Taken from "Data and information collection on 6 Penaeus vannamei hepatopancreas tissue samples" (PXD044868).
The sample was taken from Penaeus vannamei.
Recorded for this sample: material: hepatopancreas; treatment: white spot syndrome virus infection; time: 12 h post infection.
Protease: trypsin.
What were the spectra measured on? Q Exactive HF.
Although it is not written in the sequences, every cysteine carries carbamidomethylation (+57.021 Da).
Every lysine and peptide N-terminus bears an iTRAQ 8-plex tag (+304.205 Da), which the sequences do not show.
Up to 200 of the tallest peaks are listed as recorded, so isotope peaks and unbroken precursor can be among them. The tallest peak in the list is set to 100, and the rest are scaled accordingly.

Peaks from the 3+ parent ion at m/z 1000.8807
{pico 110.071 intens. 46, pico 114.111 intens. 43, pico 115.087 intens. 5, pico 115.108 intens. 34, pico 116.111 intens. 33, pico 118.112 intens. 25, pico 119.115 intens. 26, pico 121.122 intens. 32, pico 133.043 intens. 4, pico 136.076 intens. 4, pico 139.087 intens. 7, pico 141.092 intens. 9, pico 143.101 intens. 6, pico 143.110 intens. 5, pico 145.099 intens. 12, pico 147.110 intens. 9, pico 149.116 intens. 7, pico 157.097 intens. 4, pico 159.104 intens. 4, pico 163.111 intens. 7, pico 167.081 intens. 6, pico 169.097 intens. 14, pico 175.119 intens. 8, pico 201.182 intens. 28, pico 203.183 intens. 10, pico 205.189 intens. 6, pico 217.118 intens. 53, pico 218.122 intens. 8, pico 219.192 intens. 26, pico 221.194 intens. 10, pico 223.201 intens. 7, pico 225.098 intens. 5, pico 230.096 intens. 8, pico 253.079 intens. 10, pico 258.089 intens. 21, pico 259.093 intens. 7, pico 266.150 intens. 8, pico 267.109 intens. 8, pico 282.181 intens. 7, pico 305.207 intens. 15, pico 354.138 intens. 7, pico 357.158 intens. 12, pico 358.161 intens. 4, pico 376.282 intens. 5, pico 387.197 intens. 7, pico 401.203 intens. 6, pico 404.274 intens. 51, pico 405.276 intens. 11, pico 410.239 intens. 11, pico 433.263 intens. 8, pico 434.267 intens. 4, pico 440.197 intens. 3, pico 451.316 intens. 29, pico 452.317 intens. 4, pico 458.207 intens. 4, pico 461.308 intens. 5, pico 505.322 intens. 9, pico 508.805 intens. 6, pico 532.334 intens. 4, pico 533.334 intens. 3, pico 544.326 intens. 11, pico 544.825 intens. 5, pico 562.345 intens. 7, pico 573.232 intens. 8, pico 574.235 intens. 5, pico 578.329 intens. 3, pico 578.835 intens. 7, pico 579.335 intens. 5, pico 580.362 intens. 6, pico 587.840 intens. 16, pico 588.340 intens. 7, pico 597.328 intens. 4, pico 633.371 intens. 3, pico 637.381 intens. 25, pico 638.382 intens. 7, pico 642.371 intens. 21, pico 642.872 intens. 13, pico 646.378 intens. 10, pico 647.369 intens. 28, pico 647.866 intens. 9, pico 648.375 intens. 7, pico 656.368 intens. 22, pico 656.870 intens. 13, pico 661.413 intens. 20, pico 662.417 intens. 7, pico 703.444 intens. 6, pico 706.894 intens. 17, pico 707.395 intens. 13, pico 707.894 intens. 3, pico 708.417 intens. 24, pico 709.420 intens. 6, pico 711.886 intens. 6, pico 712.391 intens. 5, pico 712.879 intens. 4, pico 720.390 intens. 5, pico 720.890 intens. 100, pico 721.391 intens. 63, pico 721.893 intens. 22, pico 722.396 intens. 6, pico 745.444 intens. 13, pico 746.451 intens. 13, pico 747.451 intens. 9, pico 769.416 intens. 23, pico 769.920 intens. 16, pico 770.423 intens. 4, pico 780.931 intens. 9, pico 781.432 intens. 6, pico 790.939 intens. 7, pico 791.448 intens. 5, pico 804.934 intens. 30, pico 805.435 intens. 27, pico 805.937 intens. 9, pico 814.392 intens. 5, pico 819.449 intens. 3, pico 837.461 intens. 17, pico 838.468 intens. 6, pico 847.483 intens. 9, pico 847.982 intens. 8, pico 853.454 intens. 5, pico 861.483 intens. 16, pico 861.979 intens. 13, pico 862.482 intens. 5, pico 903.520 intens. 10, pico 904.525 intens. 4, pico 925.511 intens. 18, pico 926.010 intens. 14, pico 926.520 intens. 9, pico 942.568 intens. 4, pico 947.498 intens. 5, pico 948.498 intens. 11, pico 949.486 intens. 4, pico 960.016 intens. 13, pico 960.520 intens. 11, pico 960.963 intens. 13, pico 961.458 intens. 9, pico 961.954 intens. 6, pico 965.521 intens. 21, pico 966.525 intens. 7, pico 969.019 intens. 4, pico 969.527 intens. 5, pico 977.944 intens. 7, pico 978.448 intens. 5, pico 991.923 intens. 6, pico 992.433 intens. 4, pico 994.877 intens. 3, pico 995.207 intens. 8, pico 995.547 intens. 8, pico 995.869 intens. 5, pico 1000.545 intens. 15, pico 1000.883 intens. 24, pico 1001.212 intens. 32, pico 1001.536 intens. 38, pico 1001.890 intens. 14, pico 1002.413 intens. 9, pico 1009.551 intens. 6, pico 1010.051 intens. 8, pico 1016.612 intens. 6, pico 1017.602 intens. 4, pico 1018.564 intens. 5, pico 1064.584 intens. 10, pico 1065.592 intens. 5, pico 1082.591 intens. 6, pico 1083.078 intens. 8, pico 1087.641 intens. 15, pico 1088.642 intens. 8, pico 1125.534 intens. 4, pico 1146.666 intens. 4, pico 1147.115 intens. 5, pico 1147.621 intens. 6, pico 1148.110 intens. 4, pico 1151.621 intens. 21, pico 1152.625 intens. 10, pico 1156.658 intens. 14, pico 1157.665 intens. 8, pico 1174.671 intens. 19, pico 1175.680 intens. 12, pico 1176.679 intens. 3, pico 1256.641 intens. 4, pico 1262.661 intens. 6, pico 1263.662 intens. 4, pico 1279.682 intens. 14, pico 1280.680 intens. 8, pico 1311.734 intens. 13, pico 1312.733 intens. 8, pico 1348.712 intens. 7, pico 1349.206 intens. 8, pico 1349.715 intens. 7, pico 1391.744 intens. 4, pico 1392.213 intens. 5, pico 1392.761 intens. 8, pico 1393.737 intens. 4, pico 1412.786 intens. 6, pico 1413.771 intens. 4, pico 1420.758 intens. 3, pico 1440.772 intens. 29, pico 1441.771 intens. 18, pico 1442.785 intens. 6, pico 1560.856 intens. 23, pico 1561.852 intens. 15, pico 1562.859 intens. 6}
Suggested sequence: RLEAELASHEPAIQSVQEAGEK (0.99)
Calculated mass: 2999.6137 Da
Matched intensity: 63%
Cleavages seen: 19 of 21
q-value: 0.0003
Organism: Penaeus vannamei
Labelled peaks: 451.32 y1, 580.36 y2, 637.38 y3, 708.42 y4, 837.46 y5, 965.52 y6, 1064.58 y7, 1151.62 y8, 1279.68 y9, 1392.76 y10, 1560.86 y12, 780.93 y12++, 461.31 b1, 703.44 b3, 903.52 b5, 1016.61 b6, 508.81 b6++, 1087.64 b7, 544.33 b7++, 1174.67 b8, 587.84 b8++, 1311.73 b9, 656.37 b9++, 1440.77 b10, 720.89 b10++, 769.42 b11++, 804.93 b12++, 861.48 b13++, 925.51 b14++, 969.02 b15++, 1018.56 b16++, 1082.59 b17++, 1147.12 b18++, 562.35 y2-H2O, 819.45 y5-H2O, 947.50 y6-H2O, 948.50 y6-NH3, 1262.66 y9-NH3, 1156.66 b8-H2O, 578.84 b8-H2O++, 647.37 b9-H2O++, 711.89 b10-H2O++, 960.02 b15-H2O++, 1009.55 b16-H2O++, 1412.79 a10, 994.88 p-H2O+++, 995.21 p-NH3+++, 1000.88 p+++, 169.10 int(PA), 225.10 int(SH), 267.11 int(HE), 282.18 int(PAI), 401.20 int(ELAS), 410.24 int(PAIQ), 110.07 imm. H, 114.11 reporter ion, 115.11 reporter ion, 116.11 reporter ion, 118.11 reporter ion, 119.12 reporter ion, 121.12 reporter ion, 452.32 y1 13C, 544.83 b7++ 13C, 579.34 b8-H2O++ 13C, 588.34 b8++ 13C, 638.38 y3 13C, 647.87 b9-H2O++ 13C, 656.87 b9++ 13C, 709.42 y4 13C, 712.39 b10-H2O++ 13C, 721.39 b10++ 13C, 721.89 b10++ 13C2, 722.40 b10++ 13C3, 769.92 b11++ 13C, 770.42 b11++ 13C2, 781.43 y12++ 13C, 805.44 b12++ 13C, 805.94 b12++ 13C2, 838.47 y5 13C, 861.98 b13++ 13C, 862.48 b13++ 13C2, 904.53 b5 13C, 926.01 b14++ 13C, 926.52 b14++ 13C2, 960.52 b15-H2O++ 13C, 966.53 y6 13C, 969.53 b15++ 13C, 995.55 p-NH3+++ 13C, 1001.21 p+++ 13C, 1010.05 b16-H2O++ 13C, 1065.59 y7 13C, 1088.64 b7 13C, 1147.62 b18++ 13C, 1152.63 y8 13C, 1157.67 b8-H2O 13C, 1175.68 b8 13C, 1176.68 b8 13C2, 1263.66 y9-NH3 13C, 1280.68 y9 13C, 1312.73 b9 13C, 1441.77 b10 13C, 1442.79 b10 13C2, 1561.85 y12 13C, 1562.86 y12 13C2